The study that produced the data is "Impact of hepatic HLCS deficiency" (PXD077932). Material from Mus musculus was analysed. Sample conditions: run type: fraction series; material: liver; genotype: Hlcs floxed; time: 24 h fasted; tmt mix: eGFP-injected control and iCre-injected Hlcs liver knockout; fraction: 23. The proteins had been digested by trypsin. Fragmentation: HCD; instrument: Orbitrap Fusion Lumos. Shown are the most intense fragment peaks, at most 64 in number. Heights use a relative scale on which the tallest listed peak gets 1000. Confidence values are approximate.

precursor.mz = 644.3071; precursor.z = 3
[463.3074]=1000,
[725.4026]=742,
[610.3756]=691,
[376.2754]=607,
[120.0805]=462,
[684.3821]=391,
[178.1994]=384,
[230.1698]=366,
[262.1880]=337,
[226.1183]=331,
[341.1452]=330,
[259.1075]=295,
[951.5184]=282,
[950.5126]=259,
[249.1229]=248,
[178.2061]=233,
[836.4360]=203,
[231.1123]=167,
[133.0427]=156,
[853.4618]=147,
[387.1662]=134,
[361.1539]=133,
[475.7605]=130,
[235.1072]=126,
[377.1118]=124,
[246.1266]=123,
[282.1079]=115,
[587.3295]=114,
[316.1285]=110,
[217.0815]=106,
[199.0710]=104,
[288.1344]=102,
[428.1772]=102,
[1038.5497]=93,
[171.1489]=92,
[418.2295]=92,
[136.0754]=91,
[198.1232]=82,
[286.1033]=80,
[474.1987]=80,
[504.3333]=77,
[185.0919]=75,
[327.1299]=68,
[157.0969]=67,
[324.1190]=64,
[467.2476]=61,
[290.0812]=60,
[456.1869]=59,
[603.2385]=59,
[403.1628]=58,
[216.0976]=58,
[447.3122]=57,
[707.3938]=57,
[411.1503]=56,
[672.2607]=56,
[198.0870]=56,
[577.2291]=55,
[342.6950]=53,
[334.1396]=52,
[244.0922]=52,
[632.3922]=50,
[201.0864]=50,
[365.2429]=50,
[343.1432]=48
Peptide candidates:
1. EFGASEC[+57.0215]ISPQDFSK[+229.1629] - 99%
Modifications: carbamidomethylation on C7 and a TMT 6/10/11-plex tag on K15
Calculated mass: 1929.8981 Da
Error: +0.7 ppm
Matched intensity: 73%
Backbone bonds with an ion: 7 of 14
Organism: Mus musculus
Observed mass: 1929.899 Da
Labelled peaks: 376.28 is y1 | 463.31 is y2 | 610.38 is y3 | 725.40 is y4 | 853.46 is y5 | 950.51 is y6 | 475.76 is y6++ | 334.14 is b3 | 707.39 is y4-H2O | 836.44 is y5-NH3 | 418.23 is y5-H2O++ | 467.25 is y6-NH3++ | 259.11 is b2-H2O | 316.13 is b3-H2O | 387.17 is b4-H2O | 474.20 is b5-H2O | 603.24 is b6-H2O | 249.12 is a2 | 157.10 is int SP-CO | 185.09 is int SP | 198.09 is int GAS-H2O | 198.12 is int PQ-CO | 199.07 is int SE-H2O | 216.10 is int GAS | 217.08 is int SE | 226.12 is int PQ | 235.11 is int FS | 244.09 is int QD | 290.08 is int EC[+57.0215] | 341.15 is int PQD | 343.14 is int C[+57.0215]IS-H2O | 361.15 is int C[+57.0215]IS | 377.11 is int SEC[+57.0215] | 403.16 is int EC[+57.0215]I | 428.18 is int SPQD | 120.08 is F immonium | 133.04 is C(cam) immonium | 230.17 is cleaved tag | 951.52 is y6 isotope